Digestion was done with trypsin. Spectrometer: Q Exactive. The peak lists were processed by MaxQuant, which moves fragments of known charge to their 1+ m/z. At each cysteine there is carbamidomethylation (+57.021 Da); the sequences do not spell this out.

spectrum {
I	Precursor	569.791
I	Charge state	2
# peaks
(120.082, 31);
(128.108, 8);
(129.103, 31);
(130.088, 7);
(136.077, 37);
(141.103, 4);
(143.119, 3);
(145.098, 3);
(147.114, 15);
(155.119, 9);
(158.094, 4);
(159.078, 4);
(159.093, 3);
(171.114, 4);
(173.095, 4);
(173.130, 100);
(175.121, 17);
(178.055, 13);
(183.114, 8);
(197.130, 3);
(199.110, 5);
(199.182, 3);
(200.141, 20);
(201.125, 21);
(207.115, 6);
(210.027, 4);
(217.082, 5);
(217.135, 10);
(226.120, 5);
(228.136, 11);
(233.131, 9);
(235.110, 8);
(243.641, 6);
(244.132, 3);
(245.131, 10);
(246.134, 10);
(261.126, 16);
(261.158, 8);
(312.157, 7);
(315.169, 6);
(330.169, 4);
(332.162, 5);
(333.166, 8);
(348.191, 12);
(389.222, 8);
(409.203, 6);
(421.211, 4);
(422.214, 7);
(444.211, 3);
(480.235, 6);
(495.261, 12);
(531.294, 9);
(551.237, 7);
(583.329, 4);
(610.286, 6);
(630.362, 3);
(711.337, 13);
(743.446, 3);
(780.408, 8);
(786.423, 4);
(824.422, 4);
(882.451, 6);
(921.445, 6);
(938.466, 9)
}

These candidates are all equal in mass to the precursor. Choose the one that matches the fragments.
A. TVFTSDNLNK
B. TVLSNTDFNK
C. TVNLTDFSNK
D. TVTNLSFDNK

Option: C; peptide: TVNLTDFSNK. Per candidate, the matched b and y ions number 5 for A, 4 for B, 10 for C and 5 for D.

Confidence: 0.99
Peak identities: 147.114 y1+, 261.158 y2+, 348.191 y3+, 495.261 y4+, 610.286 y5+, 711.337 y6+, 824.422 y7+, 938.466 y8+, 201.125 b2+, 315.169 b3+, 129.103 y1-H2O+, 130.088 y1-NH3+, 244.132 y2-NH3+, 921.445 y8-NH3+, 183.114 b2-H2O+, 173.130 a2+, 200.141 int(NL-CO), 207.115 int(FS-CO), 217.082 int(TD), 228.136 int(NL), 235.110 int(FS), 312.157 int(LTD-H2O), 330.169 int(LTD), 444.211 int(NLTD), 120.082 immonium F